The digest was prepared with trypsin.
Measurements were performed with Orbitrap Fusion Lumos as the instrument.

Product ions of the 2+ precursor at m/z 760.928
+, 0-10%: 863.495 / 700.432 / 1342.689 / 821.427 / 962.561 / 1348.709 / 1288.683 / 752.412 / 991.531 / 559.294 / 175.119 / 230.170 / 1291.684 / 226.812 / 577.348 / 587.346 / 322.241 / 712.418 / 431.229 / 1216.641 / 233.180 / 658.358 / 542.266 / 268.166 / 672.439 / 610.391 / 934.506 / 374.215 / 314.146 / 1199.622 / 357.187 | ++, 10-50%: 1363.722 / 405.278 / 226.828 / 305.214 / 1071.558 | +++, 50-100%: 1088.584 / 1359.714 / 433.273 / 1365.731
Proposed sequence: (+304.21)-QPGLYVGQQAR
ID confidence: 99%
PTMs: a TMTpro tag on the N-terminus
Chemical formula: C61[13C]7H110N18[15N]2O19
Theoretical neutral mass: 1519.8432 Da
Matched intensity: 56%
Bond coverage: 8 of 10
Neutral mass: 1519.841 Da
Stretches of unproven order: G7-Q8, Q9-A10
Labelled peaks:
| m/z | ion |
|---|---|
| 175.119 | y1 |
| 374.215 | y3 |
| 559.294 | y5 |
| 658.358 | y6 |
| 821.427 | y7 |
| 934.506 | y8 |
| 991.531 | y9 |
| 1088.584 | y10 |
| 433.273 | b1 |
| 587.346 | b3 |
| 700.432 | b4 |
| 863.495 | b5 |
| 962.561 | b6 |
| 357.187 | y3-17 |
| 542.266 | y5-17 |
| 1071.558 | y10-17 |
| 405.278 | a1 |
| 672.439 | a4 |
| 752.412 | precursor-17^2+ |
| 268.166 | int PGL |
| 314.146 | int GQQ |
| 431.229 | int PGLY |
| 305.214 | cleaved tag |